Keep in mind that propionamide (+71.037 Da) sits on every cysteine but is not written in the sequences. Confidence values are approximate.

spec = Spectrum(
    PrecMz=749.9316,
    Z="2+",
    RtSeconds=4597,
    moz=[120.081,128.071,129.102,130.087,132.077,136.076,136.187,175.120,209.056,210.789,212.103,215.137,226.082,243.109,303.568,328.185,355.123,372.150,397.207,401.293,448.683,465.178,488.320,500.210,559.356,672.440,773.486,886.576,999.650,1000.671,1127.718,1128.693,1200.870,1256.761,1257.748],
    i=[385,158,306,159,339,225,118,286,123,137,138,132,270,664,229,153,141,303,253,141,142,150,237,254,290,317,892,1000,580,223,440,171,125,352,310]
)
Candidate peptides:
1) NQEQLLTLASILR - secure
Cleavages seen: 10 of 12 | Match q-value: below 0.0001 | Residues the ladder does not order: N1-Q2
Peaks accounted for: 175.120 y1+, 401.293 y3+, 488.320 y4+, 559.356 y5+, 672.440 y6+, 773.486 y7+, 886.576 y8+, 999.650 y9+, 1127.718 y10+, 1256.761 y11+, 243.109 b2+, 372.150 b3+, 500.210 b4+, 226.082 b2-NH3+, 355.123 b3-NH3+, 215.137 int. LT

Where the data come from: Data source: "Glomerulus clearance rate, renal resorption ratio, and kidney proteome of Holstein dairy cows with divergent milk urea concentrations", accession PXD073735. The sample was prepared from Bos taurus. Recorded for this sample: strain: German Holstein; material: kidney cortex and medulla; medium: total mixed ration, 15% crude protein. Protein cleavage by trypsin. MS used: Q Exactive HF.